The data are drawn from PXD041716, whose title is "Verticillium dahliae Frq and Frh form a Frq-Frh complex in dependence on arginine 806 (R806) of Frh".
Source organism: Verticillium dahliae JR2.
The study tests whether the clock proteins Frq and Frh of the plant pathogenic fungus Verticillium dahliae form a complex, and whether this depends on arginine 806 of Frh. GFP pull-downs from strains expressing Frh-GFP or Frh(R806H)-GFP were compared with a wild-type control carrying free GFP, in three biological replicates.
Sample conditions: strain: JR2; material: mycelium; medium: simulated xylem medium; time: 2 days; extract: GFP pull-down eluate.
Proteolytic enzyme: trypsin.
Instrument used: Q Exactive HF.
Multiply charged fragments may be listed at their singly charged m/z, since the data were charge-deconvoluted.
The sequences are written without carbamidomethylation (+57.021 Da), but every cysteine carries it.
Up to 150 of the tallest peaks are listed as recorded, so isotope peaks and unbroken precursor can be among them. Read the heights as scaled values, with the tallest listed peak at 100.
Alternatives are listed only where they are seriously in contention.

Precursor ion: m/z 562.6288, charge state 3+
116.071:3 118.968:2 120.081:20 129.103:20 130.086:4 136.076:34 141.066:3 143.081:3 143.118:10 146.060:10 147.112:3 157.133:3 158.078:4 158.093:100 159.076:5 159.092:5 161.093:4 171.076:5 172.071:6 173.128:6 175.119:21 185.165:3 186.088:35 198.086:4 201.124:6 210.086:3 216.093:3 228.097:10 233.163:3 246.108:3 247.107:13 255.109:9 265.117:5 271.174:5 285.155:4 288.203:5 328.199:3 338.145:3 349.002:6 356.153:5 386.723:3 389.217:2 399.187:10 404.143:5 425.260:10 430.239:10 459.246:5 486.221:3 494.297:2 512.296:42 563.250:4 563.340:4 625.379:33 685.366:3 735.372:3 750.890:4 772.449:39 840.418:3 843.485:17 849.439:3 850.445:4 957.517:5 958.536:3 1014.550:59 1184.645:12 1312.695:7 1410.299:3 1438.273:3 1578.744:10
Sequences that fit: no reliable match
Precursor neutral mass: 1684.865 Da